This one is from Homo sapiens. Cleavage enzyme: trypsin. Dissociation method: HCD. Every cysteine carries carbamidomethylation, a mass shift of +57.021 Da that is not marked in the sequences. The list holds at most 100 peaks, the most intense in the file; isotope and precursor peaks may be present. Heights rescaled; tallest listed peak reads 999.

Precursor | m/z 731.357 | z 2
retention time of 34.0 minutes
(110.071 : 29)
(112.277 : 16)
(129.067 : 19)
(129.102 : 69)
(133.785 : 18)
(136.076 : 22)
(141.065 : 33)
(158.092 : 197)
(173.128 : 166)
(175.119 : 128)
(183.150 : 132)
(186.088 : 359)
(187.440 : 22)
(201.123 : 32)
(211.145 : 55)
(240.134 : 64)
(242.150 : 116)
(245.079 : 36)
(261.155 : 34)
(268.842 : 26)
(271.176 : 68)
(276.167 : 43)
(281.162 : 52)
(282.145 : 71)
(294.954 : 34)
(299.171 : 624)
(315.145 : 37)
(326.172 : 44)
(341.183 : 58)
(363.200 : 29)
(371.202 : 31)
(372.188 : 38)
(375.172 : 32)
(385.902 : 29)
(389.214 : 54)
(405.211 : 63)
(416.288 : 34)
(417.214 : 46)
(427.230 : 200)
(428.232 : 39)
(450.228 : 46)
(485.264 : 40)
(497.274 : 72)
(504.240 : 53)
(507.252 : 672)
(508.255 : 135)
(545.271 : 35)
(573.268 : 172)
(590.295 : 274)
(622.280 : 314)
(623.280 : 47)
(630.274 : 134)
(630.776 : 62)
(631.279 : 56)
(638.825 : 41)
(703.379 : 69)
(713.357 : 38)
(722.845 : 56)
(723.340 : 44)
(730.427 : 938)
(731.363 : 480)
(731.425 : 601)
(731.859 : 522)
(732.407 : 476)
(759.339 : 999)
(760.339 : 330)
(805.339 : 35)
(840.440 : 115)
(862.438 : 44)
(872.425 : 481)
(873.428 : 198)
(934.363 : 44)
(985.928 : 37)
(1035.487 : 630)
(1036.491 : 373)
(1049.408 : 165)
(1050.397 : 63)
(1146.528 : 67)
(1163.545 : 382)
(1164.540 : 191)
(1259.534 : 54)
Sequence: NALQYIHDGSSTR (almost certain)
Modified residues: none | Chemical formula: C61H96N20O22 | Explained intensity: 68% | Cleavages seen: 11 of 12
Matched peaks: 759.339 -> y7 | 507.252 -> y5 | 1035.487 -> y9 | 299.171 -> b3 | 731.859 -> parent 2+ 13C | 872.425 -> y8 | 731.363 -> parent 2+ | 1163.545 -> y10 | 1036.491 -> y9 13C | 186.088 -> b2 | 760.339 -> y7 13C | 622.280 -> y6 | 590.295 -> b5 | 427.230 -> b4 | 873.428 -> y8 13C | 158.092 -> a2 | 1164.540 -> y10 13C | 573.268 -> b5-NH3 | 508.255 -> y5 13C | 175.119 -> y1 | 242.150 -> internal-LQ | 840.440 -> b7 | 282.145 -> b3-NH3 | 703.379 -> b6 | 271.176 -> a3 | 1146.528 -> y10-NH3 | 405.211 -> internal-LQY | 722.845 -> parent-NH3 2+ | 281.162 -> b3-H2O | 623.280 -> y6 13C | 450.228 -> y4 | 723.340 -> parent-NH3 2+ 13C | 276.167 -> y2 | 638.825 -> y11 2+ | 428.232 -> b4 13C | 110.071 -> H immonium | 363.200 -> y3 | 136.076 -> Y immonium